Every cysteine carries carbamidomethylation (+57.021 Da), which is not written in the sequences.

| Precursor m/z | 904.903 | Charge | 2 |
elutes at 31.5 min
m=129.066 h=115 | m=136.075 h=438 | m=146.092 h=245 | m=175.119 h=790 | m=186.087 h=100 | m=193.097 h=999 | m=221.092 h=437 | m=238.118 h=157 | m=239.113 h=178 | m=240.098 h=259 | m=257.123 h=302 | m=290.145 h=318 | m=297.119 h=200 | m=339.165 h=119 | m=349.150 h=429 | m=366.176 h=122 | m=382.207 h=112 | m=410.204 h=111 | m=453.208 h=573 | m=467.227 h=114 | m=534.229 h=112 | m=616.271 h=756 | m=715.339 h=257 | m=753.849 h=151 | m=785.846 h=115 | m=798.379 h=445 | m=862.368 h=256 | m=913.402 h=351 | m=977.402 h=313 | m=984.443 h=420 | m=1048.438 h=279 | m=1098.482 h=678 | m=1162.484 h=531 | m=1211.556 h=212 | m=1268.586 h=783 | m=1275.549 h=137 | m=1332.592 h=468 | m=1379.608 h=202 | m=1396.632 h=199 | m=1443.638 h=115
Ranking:
* GYQQGLNADM(ox)VYYDR (high, 99%)
Modifications: oxidation on M10
Chemical formula: C78H113N21O27S
Monoisotopic mass: 1807.7835 Da
Share of listed intensity explained: 79%
Backbone bonds with an ion: 13 of 14
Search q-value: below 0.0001
Neutral mass: 1807.791 Da
Assigned peaks: {"136.075": "Y immonium", "175.119": "y1", "186.087": "int. QG", "193.097": "a2", "221.092": "b2", "257.123": "int. QQ", "290.145": "y2", "349.150": "b3", "453.208": "y3", "534.229": "b5", "616.271": "y4", "715.339": "y5", "785.846": "y13-H2O²⁺", "798.379": "y6-CH4SO", "862.368": "y6", "913.402": "y7-CH4SO", "977.402": "y7", "984.443": "y8-CH4SO", "1048.438": "y8", "1098.482": "y9-CH4SO", "1162.484": "y9", "1268.586": "y11-CH4SO", "1332.592": "y11"}

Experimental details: Cleavage enzyme: trypsin. The instrument in this experiment was Q Exactive; ions were fragmented by HCD.